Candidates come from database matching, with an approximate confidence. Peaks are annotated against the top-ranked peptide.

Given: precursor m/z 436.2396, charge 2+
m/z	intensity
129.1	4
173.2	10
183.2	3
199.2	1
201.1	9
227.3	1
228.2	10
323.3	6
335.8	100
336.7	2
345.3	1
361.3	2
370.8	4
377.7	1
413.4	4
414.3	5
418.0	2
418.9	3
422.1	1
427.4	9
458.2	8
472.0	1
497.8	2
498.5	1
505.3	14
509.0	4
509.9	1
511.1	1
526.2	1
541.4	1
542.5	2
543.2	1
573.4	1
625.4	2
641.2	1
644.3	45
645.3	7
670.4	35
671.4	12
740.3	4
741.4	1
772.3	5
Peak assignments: [(458.2, "y4"), (644.3, "y5 +W"), (772.3, "y6 +K"), (228.2, "b2 +VK"), (414.3, "b3 +W"), (625.4, "b5 +PN"), (740.3, "b6 +D"), (370.8, "b6^2+"), (427.4, "prec-H2O^2+"), (645.3, "y5 13C"), (741.4, "b6 13C")]
Match: VKWPNDL [0.99]
Calculated mass: 870.4600 Da
Mass error: +5.4 ppm
Cleavages seen: 5 of 6
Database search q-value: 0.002
Order not shown by the fragments: P4-N5

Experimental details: Sample origin: Homo sapiens. Sample conditions: strain: HEK293T; material: cells, streptavidin pull-down of biotinylated proteins; genotype: BioID-CTNNB1 fusion, transient; treatment: biotin; dose: 50 µM biotin; time: 18 h biotin labelling; medium: DMEM with 10% fetal bovine serum. The sample was digested using trypsin. The fragmentation method was CID, and the measurements were made on LTQ Orbitrap Velos. Fragment masses are of low resolution, good to about 0.5 m/z.